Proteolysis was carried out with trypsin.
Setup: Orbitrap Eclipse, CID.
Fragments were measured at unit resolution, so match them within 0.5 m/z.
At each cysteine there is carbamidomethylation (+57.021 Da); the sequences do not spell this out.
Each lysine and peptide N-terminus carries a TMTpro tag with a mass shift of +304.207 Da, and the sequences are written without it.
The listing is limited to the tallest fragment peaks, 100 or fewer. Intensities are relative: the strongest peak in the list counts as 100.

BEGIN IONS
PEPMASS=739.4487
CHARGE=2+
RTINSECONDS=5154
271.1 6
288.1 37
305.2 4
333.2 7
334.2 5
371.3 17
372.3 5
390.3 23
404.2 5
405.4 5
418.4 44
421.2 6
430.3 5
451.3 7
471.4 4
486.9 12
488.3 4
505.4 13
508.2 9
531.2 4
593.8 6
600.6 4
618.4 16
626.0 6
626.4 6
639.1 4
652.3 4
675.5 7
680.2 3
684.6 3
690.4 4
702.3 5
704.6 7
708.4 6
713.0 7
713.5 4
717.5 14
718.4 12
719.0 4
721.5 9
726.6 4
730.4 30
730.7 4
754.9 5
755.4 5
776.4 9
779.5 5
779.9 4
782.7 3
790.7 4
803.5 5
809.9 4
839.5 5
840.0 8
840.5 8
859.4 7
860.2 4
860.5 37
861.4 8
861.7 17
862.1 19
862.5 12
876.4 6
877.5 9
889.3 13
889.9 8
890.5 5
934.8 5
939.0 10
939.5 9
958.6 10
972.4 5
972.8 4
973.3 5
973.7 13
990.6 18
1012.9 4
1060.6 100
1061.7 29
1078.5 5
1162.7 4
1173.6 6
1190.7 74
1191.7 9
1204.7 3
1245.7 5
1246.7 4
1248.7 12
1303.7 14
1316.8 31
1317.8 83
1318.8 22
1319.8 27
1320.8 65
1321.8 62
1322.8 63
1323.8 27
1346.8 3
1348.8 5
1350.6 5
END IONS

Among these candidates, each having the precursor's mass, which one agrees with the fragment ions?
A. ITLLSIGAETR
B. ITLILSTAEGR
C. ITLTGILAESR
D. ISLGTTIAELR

D
Matches (b and y ions) = 5 for A, 5 for B, 6 for C and 19 for D.

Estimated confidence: almost certain, 99%
Peak identities:
* 288.1 = y2
* 488.3 = y4
* 702.3 = y6
* 803.5 = y7
* 860.5 = y8
* 973.7 = y9
* 1060.6 = y10
* 418.4 = b1
* 505.4 = b2
* 618.4 = b3
* 675.5 = b4
* 776.4 = b5
* 877.5 = b6
* 990.6 = b7
* 1061.7 = b8
* 1190.7 = b9
* 1303.7 = b10
* 859.4 = b6-H2O
* 390.3 = a1
* 1162.7 = a9
* 730.4 = parent-H2O++
* 861.4 = y8 13C
* 1191.7 = b9 13C